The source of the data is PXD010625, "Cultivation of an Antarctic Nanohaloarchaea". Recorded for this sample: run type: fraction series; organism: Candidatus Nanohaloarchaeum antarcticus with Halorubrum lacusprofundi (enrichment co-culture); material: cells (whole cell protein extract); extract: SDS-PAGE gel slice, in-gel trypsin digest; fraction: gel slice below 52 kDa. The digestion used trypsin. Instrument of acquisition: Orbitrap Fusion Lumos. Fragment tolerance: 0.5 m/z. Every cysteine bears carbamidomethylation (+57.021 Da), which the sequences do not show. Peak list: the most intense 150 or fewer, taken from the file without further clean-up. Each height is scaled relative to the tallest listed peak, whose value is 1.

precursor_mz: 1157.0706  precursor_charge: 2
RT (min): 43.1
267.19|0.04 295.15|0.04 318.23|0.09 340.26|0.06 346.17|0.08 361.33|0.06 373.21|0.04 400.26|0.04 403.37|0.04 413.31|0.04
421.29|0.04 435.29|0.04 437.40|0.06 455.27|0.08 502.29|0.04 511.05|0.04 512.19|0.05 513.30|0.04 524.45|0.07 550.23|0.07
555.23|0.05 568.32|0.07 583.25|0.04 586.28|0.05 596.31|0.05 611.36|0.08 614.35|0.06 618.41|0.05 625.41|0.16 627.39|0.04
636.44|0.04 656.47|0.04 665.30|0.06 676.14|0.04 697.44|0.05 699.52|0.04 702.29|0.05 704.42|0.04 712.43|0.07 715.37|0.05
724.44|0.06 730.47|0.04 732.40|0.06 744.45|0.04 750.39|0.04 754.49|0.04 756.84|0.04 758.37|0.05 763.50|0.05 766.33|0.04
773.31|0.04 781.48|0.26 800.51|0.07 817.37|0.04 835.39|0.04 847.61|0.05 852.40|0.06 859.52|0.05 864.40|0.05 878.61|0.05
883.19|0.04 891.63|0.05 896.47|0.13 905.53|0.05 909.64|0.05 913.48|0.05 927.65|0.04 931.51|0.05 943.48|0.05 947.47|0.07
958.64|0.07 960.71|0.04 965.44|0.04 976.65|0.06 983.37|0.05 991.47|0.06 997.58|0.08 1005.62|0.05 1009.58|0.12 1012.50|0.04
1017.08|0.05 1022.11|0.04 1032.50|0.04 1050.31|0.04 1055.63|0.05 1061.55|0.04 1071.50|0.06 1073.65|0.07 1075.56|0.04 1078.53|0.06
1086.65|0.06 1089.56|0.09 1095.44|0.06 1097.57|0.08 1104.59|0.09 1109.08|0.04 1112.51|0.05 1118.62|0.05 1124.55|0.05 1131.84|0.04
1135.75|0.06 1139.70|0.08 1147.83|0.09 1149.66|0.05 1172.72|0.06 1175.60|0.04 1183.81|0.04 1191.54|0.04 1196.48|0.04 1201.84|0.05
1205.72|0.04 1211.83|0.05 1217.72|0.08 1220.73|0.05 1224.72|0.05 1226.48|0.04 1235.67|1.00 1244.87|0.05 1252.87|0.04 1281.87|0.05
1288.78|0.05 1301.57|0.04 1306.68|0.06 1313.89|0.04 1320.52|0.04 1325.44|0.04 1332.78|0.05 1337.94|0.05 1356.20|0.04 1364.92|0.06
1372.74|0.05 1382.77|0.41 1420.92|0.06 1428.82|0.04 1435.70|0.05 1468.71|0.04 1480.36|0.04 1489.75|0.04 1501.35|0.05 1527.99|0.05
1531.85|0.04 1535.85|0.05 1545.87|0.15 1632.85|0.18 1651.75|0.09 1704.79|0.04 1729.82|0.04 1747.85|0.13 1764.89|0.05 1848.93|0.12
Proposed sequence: IGFFTDSYFPEIDGVTYTIK
Assignment confidence: 0.99
Other possibilities: -
Modified residues: none; Monoisotopic mass: 2312.1253 Da; Intensity explained: 35%; Bonds covered: 15 of 19; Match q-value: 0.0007; Neutral mass: 2312.127 Da
Fragment assignments: 1235.67 = y11 | 1382.77 = y12 | 781.48 = y7 | 1632.85 = y14 | 625.41 = y5 | 1545.87 = y13 | 896.47 = y8 | 1747.85 = y15 | 1848.93 = y16 | 1009.58 = y9 | 1147.83 = prec-H2O²⁺ | 318.23 = b3 | 1217.72 = y11-H2O | 524.45 = y4 | 361.33 = y3 | 1078.53 = b9 | 724.44 = y6 | 913.48 = b8-H2O | 763.50 = y7-H2O | 931.51 = b8 | 750.39 = b7-H2O | 1175.60 = b10 | 1729.82 = y15-H2O